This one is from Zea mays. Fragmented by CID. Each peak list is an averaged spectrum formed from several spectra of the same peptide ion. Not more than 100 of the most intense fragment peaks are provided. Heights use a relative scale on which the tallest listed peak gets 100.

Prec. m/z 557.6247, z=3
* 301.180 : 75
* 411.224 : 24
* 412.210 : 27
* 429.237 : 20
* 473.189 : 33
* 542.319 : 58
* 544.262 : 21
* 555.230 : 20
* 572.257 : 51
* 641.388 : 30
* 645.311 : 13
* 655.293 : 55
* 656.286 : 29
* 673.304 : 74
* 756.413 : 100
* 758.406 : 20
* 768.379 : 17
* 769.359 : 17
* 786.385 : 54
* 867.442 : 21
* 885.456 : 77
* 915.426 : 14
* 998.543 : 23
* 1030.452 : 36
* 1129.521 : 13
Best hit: DKDNVTLEDVLQPGK
Confidence: confident, 99%
Alternatives: none
Matched intensity: 98%
Bonds covered: 9 of 14
What each peak is:
301.180 → y3
429.237 → y4
542.319 → y5
641.388 → y6
756.413 → y7
885.456 → y8
998.543 → y9
473.189 → b4
572.257 → b5
673.304 → b6
786.385 → b7
915.426 → b8
1030.452 → b9
1129.521 → b10
411.224 → y4-H2O
412.210 → y4-NH3
867.442 → y8-H2O
555.230 → b5-NH3
655.293 → b6-H2O
656.286 → b6-NH3
768.379 → b7-H2O
769.359 → b7-NH3
544.262 → a5
645.311 → a6